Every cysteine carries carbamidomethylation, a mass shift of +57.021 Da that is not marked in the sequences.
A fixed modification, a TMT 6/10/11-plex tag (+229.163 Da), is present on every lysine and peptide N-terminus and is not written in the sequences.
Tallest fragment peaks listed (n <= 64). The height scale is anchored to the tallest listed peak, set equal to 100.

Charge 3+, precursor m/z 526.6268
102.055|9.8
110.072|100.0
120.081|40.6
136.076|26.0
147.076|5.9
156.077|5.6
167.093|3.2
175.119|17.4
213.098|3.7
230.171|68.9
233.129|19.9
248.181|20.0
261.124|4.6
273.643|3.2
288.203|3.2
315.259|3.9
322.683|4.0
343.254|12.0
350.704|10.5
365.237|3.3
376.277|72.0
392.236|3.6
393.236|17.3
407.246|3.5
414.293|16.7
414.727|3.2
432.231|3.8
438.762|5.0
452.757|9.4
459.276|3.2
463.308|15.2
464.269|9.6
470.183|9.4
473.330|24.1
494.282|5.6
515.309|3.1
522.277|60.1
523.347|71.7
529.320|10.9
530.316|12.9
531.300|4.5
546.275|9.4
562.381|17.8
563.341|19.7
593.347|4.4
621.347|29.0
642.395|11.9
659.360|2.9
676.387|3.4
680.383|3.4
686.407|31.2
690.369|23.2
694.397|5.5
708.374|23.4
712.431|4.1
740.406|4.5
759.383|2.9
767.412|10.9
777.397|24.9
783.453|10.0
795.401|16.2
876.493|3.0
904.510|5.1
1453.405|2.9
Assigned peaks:
102.055  imm. E
120.081  imm. F
136.076  imm. Y
230.171  whole tag
233.129  PY-CO internal
261.124  PY internal
365.237  a1
376.277  y1
392.236  y4++
393.236  b1
494.282  a2
522.277  b2
523.347  y2
593.347  a3
621.347  b3
680.383  a4
686.407  y3
690.369  b4-H2O
708.374  b4
767.412  a5
777.397  b5-H2O
783.453  y4
795.401  b5
Putative IDs:
1. YEVSSPYFK	99%
Modified residues: only the fixed ones
Formula: C70[13C]8H114N12[15N]2O20
Calculated monoisotopic mass: 1576.8543 Da
Precursor error: +2.7 ppm
Intensity explained: 58%
Organism: Homo sapiens
Measured neutral mass: 1576.859 Da
Residues the ladder does not order: none

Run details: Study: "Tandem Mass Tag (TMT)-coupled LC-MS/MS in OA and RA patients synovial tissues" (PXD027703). Sample: Homo sapiens. Quantitative proteomics comparing synovial tissue from rheumatoid arthritis and osteoarthritis patients undergoing joint replacement. Patient samples were pooled into three groups per disease, TMT-labelled, combined into one multiplex and fractionated by high pH reversed phase; each run is one fraction of the mixed sample. Recorded for this sample: run type: fraction series; material: synovial tissue; mixed groups: rheumatoid arthritis pools and osteoarthritis pools; extract: high pH reversed-phase peptide fraction. Digestion enzyme: trypsin. Note that the data were acquired on Q Exactive with HCD fragmentation.